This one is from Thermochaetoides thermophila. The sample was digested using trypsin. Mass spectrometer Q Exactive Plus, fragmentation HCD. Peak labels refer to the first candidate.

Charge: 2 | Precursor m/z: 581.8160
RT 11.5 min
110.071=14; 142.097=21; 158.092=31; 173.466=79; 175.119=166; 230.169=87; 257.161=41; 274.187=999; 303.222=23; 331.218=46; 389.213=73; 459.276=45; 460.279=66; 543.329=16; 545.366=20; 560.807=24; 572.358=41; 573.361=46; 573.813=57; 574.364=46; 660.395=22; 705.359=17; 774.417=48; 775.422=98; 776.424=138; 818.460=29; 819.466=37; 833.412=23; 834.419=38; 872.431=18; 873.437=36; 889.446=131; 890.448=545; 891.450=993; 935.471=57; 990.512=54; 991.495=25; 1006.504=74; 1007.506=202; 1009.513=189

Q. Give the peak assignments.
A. 175.119: y1, 274.187: y2, 389.213: y3, 331.218: b1, 459.276: b2, 572.358: b3, 774.417: b5, 889.446: b6, 158.092: y1-NH3, 257.161: y2-NH3, 303.222: a1, 230.169: tag ion

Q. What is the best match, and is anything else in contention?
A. (tmt)-TQISDDVR
Confidence: secure, 99%

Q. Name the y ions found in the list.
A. y1, y2 and y3.

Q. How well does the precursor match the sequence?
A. Theory gives m/z 581.8169; the error is then -1.6 ppm.

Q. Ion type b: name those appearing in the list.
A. b1, b2, b3, b5 and b6.

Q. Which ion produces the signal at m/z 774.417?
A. Peak m/z 774.417 -> b5: the first 5 residues (TQISD), charge 1+.